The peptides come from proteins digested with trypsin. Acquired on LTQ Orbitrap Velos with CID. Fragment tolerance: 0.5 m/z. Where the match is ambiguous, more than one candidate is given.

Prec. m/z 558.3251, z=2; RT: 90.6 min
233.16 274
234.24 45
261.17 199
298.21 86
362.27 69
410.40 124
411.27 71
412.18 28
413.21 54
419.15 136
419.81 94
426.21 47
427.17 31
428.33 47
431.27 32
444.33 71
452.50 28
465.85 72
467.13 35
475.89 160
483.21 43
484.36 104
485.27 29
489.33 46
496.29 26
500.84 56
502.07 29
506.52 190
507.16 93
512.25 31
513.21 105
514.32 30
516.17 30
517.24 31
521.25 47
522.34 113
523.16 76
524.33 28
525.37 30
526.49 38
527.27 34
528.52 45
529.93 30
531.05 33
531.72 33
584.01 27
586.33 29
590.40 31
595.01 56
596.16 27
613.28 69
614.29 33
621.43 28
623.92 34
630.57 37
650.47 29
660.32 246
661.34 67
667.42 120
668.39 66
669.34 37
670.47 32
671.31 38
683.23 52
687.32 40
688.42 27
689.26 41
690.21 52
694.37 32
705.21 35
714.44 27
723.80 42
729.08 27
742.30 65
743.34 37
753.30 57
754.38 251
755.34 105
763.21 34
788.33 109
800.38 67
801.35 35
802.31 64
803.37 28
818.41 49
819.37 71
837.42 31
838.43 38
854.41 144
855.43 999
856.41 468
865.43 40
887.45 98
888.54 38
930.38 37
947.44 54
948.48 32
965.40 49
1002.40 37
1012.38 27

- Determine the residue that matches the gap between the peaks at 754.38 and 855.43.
  The gap equals 101.05 and corresponds to threonine (T), which has a residue mass of 101.05.

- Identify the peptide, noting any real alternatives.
  FLTSQQLFK(+4), probability 0.99

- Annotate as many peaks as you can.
  298.21 is y2; 667.42 is y5; 754.38 is y6; 855.43 is y7; 261.17 is b2; 362.27 is b3; 818.41 is b7; 522.34 is y4-NH3; 838.43 is y7-NH3; 475.89 is y8-H2O++; 431.27 is b4-H2O; 687.32 is b6-H2O; 233.16 is a2; 668.39 is y5 isotope; 755.34 is y6 isotope; 856.41 is y7 isotope

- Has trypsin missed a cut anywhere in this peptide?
  No missed sites.

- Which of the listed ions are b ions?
  b2, b3 and b7.

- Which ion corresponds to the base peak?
  Assignment for m/z 855.43: y7, i.e. the last 7 residues (TSQQLFK), charge 1+.

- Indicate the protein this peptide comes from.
  Brefeldin A-inhibited guanine nucleotide-exchange protein 1 (ARFGEF1, Q9Y6D6), residues 1673 to 1681.